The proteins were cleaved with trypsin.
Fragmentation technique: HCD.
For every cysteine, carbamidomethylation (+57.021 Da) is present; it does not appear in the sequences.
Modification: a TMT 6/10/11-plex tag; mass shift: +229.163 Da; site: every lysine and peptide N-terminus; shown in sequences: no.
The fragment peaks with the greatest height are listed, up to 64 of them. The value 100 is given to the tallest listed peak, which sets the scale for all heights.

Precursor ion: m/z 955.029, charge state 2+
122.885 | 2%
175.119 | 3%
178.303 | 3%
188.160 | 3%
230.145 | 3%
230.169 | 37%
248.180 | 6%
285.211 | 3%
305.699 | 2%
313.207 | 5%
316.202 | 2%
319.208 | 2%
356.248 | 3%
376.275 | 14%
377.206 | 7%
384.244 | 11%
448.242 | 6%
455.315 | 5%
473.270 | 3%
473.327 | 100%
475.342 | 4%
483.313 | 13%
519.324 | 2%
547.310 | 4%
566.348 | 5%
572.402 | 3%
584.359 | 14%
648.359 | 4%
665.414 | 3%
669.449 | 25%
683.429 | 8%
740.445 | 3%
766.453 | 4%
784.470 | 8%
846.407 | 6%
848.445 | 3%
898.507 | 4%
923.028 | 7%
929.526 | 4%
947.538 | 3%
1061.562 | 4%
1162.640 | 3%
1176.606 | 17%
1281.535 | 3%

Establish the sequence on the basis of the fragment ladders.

In neutral form, the 2+ precursor at m/z 955.029 has a mass of 1908.043 Da.

With water plus a proton (19.018) as the starting point, the y ladder from the C-terminus reads:
y1 376.275: +357.257 = K(+229.16)
y2 473.327: +97.052 = P
y3 572.402: +99.075 = V
y4 669.449: +97.047 = P
y5 784.470: +115.021 = D
y 898.507: +114.037 = a gap consistent with N, or G + G
Delta (MH+ - last y): 1010.54 = a stretch that the mass alone does not identify

We read the b series from the N-terminus, starting from a proton (1.007):
b1 377.206: +376.199 = M(+15.99) with the terminal +229.16
b2 448.242: +71.036 = A
b3 547.310: +99.068 = V
b4 648.359: +101.049 = T

Between the cleavages of b 648.359 and y 898.507, by the precursor mass: 363.19 = a stretch that the mass alone does not identify

The steps fix M[+15.9949]AVT<363.19><114.037>DPVPK, where a mass stands for residues that they leave open.

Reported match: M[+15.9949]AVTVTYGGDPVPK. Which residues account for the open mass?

VTY accounts for the 363.19 gap (calc. 363.179).
GG accounts for the 114.037 gap (calc. 114.043).
The whole peptide comes to 1908.043 Da, against 1908.043 measured.

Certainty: high, 99%
Peak annotations: 230.169 [tag ion] | 376.275 [y1] | 377.206 [b1] | 384.244 [b2-CH4SO] | 448.242 [b2] | 455.315 [y2-H2O] | 473.327 [y2] | 483.313 [b3-CH4SO] | 519.324 [a3] | 547.310 [b3] | 572.402 [y3] | 584.359 [b4-CH4SO] | 648.359 [b4] | 669.449 [y4] | 683.429 [b5-CH4SO] | 766.453 [y5-H2O] | 784.470 [y5] | 898.507 [y7] | 923.028 [precursor-CH4SO++] | 947.538 [b7-CH4SO] | 1162.640 [y9] | 1176.606 [b10-CH4SO]